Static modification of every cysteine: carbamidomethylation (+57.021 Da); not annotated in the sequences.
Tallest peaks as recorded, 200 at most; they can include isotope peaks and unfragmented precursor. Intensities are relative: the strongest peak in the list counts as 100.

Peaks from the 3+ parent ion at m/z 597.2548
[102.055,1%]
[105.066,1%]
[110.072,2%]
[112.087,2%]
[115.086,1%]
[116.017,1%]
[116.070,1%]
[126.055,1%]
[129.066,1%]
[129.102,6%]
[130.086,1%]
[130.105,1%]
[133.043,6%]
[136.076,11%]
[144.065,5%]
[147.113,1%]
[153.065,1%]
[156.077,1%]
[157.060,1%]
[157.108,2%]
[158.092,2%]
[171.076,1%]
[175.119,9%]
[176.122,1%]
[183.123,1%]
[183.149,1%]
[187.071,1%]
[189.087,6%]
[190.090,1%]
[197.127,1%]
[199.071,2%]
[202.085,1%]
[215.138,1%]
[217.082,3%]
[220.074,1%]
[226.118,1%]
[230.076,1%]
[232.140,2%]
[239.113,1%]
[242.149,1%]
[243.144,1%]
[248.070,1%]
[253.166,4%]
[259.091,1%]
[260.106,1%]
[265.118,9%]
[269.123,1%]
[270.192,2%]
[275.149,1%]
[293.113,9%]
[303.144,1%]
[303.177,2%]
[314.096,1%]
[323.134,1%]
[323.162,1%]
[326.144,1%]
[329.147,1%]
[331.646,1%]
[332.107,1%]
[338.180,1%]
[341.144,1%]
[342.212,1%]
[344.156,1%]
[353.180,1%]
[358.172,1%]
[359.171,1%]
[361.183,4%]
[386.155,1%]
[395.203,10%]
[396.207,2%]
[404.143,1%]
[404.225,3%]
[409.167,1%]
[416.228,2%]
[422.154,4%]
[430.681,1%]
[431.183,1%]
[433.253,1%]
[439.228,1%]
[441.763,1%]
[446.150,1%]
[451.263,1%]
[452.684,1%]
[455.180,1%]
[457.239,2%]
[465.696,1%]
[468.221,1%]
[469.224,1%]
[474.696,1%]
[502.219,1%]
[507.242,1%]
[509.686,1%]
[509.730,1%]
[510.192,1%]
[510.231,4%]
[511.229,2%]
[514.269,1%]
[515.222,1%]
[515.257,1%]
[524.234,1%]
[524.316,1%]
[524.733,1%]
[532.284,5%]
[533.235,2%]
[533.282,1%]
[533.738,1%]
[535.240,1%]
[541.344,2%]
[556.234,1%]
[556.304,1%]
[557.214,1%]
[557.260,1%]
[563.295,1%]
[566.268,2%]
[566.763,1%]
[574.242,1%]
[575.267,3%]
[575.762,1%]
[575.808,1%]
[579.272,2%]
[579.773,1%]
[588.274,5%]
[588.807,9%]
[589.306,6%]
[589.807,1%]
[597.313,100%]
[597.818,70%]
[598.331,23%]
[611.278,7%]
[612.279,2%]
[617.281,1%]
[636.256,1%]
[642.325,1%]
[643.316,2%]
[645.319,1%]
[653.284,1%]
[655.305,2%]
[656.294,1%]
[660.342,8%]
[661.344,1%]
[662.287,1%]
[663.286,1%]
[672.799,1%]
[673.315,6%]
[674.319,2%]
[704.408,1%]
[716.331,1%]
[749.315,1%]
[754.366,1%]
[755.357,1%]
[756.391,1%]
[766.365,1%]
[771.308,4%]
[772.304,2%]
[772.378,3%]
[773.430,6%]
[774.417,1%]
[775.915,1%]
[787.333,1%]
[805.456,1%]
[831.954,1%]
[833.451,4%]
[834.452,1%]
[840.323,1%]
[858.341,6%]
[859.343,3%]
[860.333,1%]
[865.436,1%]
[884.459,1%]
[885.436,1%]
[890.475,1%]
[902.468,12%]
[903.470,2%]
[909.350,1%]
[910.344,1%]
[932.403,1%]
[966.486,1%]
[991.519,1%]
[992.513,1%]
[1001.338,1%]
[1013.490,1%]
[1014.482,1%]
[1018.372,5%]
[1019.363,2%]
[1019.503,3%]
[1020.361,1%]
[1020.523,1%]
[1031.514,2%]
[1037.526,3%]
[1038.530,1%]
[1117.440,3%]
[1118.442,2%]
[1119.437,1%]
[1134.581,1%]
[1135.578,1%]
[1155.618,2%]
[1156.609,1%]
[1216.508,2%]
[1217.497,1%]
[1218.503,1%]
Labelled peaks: 175.119 y1 +R, 338.180 y2 +Y, 395.203 y3 +G, 510.231 y4 +D, 611.278 y5 +T, 771.308 y6 +C, 386.155 y6^2, 858.341 y7 +S, 1018.372 y8 +C, 509.686 y8^2, 1117.440 y9 +V, 1216.508 y10 +V, 672.799 y11^2 +K, 787.333 y13^2 +DN, 217.082 b2 +DT, 332.107 b3 +D, 446.150 b4 +N, 574.242 b5 +K, 673.315 b6 +V, 772.378 b7 +V, 157.108 y1-H2O, 158.092 y1-NH3, 840.323 y7-H2O, 1001.338 y8-NH3, 199.071 b2-H2O, 314.096 b3-H2O, 556.234 b5-H2O, 655.305 b6-H2O, 656.294 b6-NH3, 754.366 b7-H2O, 755.357 b7-NH3, 189.087 a2, 645.319 a6, 342.212 int NKV, 358.172 int DNK, 457.239 int DNKV, 112.087 imm(R-NH3), 133.043 imm(C(cam)), 136.076 imm(Y), 176.122 y1 iso1, 190.090 a2 iso1, 396.207 y3 iso1, 510.192 y8^2 iso1, 612.279 y5 iso1, 674.319 b6 iso1, 859.343 y7 iso1, 1118.442 y9 iso1, 1119.437 y9 iso2
Putative peptide: DTDNKVVCSCTDGYR 99%
Modified residues: only the fixed ones
Matched intensity: 22%
Backbone bonds with an ion: 13 of 14
Stretches of unproven order: D1-T2
Another precursor seems to contribute: YEELQQTAGR, charge 2, m/z 597.79; its peaks: 232.140 y2, 293.113 b2, 303.177 y3, 404.225 y4, 422.154 b3, 532.284 y5, 535.240 b4, 660.342 y6, 773.430 y7, 902.468 y8, 1031.514 y9

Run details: Proteins were digested with trypsin. Instrument for these spectra: Q Exactive HF-X.